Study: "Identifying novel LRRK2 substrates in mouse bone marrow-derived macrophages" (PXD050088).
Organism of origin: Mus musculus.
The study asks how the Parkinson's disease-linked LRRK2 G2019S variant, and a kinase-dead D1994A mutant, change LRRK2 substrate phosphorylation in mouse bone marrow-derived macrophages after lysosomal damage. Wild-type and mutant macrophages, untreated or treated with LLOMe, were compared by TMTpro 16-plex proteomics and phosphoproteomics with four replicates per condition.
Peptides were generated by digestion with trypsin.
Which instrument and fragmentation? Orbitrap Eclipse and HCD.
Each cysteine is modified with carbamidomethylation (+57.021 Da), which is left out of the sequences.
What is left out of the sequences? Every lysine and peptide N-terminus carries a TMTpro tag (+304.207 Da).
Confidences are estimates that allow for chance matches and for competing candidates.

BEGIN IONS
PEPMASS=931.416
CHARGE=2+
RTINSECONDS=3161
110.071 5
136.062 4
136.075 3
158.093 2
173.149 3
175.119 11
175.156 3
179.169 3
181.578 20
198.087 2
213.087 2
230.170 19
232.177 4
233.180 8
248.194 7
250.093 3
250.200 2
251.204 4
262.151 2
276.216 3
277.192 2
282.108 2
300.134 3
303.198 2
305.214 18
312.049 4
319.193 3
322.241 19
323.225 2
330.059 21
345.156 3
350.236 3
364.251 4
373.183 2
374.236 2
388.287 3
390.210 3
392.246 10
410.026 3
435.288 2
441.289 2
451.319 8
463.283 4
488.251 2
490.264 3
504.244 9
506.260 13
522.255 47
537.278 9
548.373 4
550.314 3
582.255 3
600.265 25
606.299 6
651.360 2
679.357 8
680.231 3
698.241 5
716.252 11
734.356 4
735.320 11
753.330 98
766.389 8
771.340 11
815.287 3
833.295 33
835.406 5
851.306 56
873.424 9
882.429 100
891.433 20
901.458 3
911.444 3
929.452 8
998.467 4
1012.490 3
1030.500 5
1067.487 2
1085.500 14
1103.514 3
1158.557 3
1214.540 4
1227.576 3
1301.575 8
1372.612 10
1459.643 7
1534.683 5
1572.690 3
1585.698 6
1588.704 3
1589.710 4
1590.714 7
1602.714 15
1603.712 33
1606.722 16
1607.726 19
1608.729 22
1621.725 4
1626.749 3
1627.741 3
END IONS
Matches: {"SASESYTQS(+79.97)FQSR": "99%"}
Mods: phosphorylation on S9; Chemical formula: C69[13C]7H118N19[15N]2O31P; Backbone bonds with an ion: 12 of 12; From protein: Phosphatidylinositol 4-kinase type 2-alpha (Pi4k2a, Q2TBE6); Protein positions: 460-472; Species: Mus musculus
Peaks accounted for:
m/z 136.075: Imm-Y
m/z 158.093: y1-NH3
m/z 175.119: y1
m/z 262.151: y2
m/z 305.214: whole tag
m/z 364.251: a1
m/z 373.183: y3-NH3
m/z 390.210: y3
m/z 392.246: b1
m/z 435.288: a2
m/z 463.283: b2
m/z 537.278: y4
m/z 550.314: b3
m/z 606.299: y5-H3PO4
m/z 651.360: a4
m/z 679.357: b4
m/z 734.356: y6-H3PO4
m/z 766.389: b5
m/z 835.406: y7-H3PO4
m/z 882.429: parent-H3PO4++
m/z 901.458: a6
m/z 911.444: b6-H2O
m/z 929.452: b6
m/z 998.467: y8-H3PO4
m/z 1012.490: b7-H2O
m/z 1030.500: b7
m/z 1085.500: y9-H3PO4
m/z 1158.557: b8
m/z 1214.540: y10-H3PO4
m/z 1227.576: b9-H3PO4
m/z 1301.575: y11-H3PO4
m/z 1372.612: y12-H3PO4